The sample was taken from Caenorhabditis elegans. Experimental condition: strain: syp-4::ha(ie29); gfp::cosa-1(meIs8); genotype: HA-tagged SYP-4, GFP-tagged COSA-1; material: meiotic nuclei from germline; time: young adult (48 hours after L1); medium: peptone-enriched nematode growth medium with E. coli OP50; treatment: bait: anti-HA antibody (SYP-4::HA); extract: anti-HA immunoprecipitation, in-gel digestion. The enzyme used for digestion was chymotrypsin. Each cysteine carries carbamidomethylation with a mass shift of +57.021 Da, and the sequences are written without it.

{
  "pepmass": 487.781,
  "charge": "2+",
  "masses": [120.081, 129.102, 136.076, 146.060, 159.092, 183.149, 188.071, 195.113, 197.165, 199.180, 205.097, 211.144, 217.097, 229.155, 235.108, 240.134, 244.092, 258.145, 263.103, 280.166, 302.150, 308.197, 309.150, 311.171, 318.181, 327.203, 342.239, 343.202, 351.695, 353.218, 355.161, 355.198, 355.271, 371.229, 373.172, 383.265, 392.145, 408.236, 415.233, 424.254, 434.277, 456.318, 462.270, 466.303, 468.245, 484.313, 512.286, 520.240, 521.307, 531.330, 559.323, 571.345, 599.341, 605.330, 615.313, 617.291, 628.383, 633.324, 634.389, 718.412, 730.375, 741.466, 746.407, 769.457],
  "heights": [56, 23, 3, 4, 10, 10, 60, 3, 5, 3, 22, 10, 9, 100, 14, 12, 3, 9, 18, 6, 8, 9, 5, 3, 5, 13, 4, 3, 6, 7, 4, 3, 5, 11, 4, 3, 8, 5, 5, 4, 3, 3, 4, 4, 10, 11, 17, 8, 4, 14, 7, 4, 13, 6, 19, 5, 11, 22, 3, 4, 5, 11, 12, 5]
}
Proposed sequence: FDEKLLPL
Match confidence: confident, 98%
Chemical formula: C47H75N9O13; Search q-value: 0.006; Source protein: Probable serine/threonine-protein phosphatase PP2A regulatory subunit (paa-1, Q09543); Location: 441-448; Residues whose order the peaks leave open: F1-D2, P7-L8
Fragment annotation: immonium F = 120.08, y(2)-H2O = 211.14, y(2) = 229.16, a(2) = 235.11, b(2) = 263.10, y(3) = 342.24, internal-EKL-H2O = 353.22, internal-DEK-H2O = 355.16, internal-KLL = 355.27, internal-EKL = 371.23, internal-DEK = 373.17, b(3) = 392.15, internal-EKLL = 484.31, b(4) = 520.24, a(5) = 605.33, b(5)-H2O = 615.31, b(5) = 633.32, a(6) = 718.41, b(6) = 746.41